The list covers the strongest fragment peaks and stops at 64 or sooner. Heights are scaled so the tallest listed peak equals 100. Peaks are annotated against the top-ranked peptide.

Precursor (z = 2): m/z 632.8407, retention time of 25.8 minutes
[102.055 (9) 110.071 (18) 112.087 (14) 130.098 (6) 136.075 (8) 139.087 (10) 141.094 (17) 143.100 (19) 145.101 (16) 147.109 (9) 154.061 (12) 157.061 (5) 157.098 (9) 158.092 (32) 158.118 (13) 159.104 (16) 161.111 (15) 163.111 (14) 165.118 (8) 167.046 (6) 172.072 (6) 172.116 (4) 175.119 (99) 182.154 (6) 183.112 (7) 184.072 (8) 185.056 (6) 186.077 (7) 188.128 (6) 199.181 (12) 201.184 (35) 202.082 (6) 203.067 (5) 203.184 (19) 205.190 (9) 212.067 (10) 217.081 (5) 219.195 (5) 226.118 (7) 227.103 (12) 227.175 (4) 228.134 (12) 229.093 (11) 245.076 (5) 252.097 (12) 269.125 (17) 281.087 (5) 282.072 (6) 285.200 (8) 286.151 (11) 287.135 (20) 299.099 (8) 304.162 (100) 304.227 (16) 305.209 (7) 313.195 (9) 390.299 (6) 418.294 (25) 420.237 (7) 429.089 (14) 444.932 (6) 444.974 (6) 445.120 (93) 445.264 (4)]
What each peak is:
mz,ion
175.119,y1
304.162,y2
418.294,b1
158.092,y1-NH3
286.151,y2-H2O
287.135,y2-NH3
390.299,a1
102.055,imm E
112.087,imm R-NH3
305.209,intact tag
Peptide call: (itraq8)-LLNNSDER (90%)
Formula: C45[13C]7H89N16[15N]O19
Calculated monoisotopic mass: 1263.6726 Da
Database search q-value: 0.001
Measured neutral mass: 1263.667 Da
Residues the ladder does not order: L2-D6

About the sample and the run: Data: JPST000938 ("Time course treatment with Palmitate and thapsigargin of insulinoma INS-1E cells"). The sample was prepared from Rattus rattus. Recorded for this sample: material: INS-1E insulinoma cells; strain: INS-1E. Proteolytic enzyme: trypsin. Tandem mass spectra were obtained on LTQ Orbitrap Velos by means of HCD fragmentation.